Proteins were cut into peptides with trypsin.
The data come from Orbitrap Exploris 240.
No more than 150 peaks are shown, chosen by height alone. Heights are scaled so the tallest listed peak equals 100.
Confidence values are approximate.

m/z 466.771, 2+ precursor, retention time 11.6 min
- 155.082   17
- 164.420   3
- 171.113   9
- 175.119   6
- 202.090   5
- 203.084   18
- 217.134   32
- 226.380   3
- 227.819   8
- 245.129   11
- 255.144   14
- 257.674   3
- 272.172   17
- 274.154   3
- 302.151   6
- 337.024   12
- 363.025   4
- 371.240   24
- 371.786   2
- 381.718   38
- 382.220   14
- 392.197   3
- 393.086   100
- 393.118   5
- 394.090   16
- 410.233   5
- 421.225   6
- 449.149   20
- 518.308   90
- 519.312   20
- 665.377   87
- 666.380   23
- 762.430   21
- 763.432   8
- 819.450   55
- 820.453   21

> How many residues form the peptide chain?
Number of residues: 8.

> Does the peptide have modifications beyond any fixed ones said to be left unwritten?
No, none.

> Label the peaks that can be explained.
  175.119 y1
  272.172 y2
  371.240 y3
  518.308 y4
  665.377 y5
  762.430 y6
  381.718 y6 2+
  819.450 y7
  410.233 y7 2+
  171.113 b2
  255.144 y2-NH3
  155.082 GP internal
  217.134 PF-CO internal
  245.129 PF internal
  302.151 GPF internal
  392.197 PFF internal
  382.220 y6 2+ iso1
  519.312 y4 iso1
  666.380 y5 iso1
  763.432 y6 iso1
  820.453 y7 iso1

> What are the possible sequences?
IGPFFVPR
Estimated probability: 0.99
Alternatives: none in contention

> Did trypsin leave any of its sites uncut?
No missed sites.

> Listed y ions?
y1, y2, y3, y4, y5, y6 and y7.

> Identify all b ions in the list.
b2.